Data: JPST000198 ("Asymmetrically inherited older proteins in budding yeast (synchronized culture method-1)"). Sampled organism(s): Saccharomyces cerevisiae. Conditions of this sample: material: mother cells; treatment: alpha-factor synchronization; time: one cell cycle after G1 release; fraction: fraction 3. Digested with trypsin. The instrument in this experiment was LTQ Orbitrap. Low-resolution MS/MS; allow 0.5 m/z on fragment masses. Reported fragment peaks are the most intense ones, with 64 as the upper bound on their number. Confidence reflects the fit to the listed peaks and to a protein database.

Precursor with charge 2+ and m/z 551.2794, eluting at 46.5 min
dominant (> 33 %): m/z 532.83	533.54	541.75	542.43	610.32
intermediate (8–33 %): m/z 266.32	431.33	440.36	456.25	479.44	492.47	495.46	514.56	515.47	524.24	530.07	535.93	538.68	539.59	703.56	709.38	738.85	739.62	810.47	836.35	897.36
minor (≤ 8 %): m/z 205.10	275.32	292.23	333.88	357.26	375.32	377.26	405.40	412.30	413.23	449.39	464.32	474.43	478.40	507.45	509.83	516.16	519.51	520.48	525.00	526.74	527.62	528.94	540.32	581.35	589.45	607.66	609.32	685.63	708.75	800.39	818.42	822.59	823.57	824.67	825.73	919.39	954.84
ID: FGSTVDNDLK(+6), secure
PTMs: a heavy SILAC label on K10
Elemental formula: C41[13C]6H74N12O18
Monoisotopic mass: 1100.5445 Da
Precursor mass error: -0.3 ppm
Intensity explained: 38%
Order taken from the database: F1-G2, N7-D8, L9-K10
Fragment annotation:
parent-H2O²⁺	542.43
y(5)	610.32
y(8)-H2O²⁺	440.36
y(6)	709.38
y(7)	810.47
y(8)	897.36
b(8)	836.35
y(2)	266.32
y(4)	495.46
b(2)	205.10
b(8)-H2O	818.42
b(4)-H2O	375.32
y(8)²⁺	449.39
a(5)	464.32
b(3)	292.23